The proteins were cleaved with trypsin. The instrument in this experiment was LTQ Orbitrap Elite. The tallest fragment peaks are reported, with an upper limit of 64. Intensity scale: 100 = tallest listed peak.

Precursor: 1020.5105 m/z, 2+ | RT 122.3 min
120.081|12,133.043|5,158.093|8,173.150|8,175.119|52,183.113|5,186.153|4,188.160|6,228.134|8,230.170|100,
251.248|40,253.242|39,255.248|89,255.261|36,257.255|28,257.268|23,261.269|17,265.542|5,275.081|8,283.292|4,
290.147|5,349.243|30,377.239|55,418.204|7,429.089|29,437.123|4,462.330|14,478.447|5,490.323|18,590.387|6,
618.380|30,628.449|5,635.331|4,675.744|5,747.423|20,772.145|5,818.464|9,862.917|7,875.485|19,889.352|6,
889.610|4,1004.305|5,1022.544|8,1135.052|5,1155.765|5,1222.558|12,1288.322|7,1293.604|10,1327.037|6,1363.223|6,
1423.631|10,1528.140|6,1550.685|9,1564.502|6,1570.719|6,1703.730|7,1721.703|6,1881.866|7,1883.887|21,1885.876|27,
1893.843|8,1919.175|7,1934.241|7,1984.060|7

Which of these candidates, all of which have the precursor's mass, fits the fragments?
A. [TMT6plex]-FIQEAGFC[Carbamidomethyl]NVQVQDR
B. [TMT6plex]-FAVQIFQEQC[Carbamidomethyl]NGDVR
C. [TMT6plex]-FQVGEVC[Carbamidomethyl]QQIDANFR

Answer: A
b and y ions with a match: 13 for A, 2 for B and 2 for C.

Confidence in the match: firm
Ions assigned: {"120.081": "Imm-F", "133.043": "Imm-C(cam)", "158.093": "y1-NH3", "175.119": "y1", "230.170": "tag ion", "290.147": "y2", "349.243": "a1", "377.239": "b1", "418.204": "y3", "462.330": "a2", "490.323": "b2", "590.387": "a3", "618.380": "b3", "747.423": "b4", "818.464": "b5", "875.485": "b6", "1022.544": "b7", "1222.558": "y10", "1293.604": "y11", "1550.685": "y13"}